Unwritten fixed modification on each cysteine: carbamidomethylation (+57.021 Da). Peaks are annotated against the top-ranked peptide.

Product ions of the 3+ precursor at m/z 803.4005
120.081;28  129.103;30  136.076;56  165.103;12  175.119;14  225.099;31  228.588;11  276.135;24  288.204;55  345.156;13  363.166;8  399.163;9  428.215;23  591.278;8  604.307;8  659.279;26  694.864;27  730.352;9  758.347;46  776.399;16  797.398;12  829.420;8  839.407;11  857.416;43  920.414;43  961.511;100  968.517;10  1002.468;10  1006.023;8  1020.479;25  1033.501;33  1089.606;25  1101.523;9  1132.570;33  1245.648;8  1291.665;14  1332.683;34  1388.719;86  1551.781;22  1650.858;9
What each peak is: 175.12 -> y1; 288.20 -> y2; 604.31 -> y5; 961.51 -> y8; 1089.61 -> y9; 1291.67 -> y11; 1388.72 -> y12; 694.86 -> y12++; 1551.78 -> y13; 776.40 -> y13++; 1650.86 -> y14; 225.10 -> b2; 399.16 -> b4; 659.28 -> b6; 758.35 -> b7; 857.42 -> b8; 1020.48 -> b9; 839.41 -> b8-H2O; 1002.47 -> b9-H2O; 730.35 -> a7; 829.42 -> a8; 797.40 -> parent-H2O+++; 428.22 -> internal-PSDK; 120.08 -> immonium F; 136.08 -> immonium Y
Suggested sequence: HSSSPYVVYPSDKPFLNSDLR
ID confidence: almost certain, 99%
Molecular formula: C109H162N28O34; Calculated mass: 2407.1808 Da; Explained intensity: 72%; Cleavages seen: 12 of 20; Protein: Centrosomal protein of 57 kDa (CEP57, Q86XR8); Location: 31-51; Neutral mass: 2407.180 Da; Residues whose order the peaks leave open: H1-S2, P5-Y6, S11-D12, P14-L16, N17-D19

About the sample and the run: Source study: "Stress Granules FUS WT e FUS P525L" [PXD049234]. Sample species: Homo sapiens. Sample details: material: stress granule immunoprecipitate; genotype: FUS P525L; treatment: anti-GFP pull-down (GFP-G3BP1); stress: sodium arsenite 0.5 mM. Protease used: trypsin. The peptide ions were fragmented by HCD; the mass spectrometer was Orbitrap Exploris 480.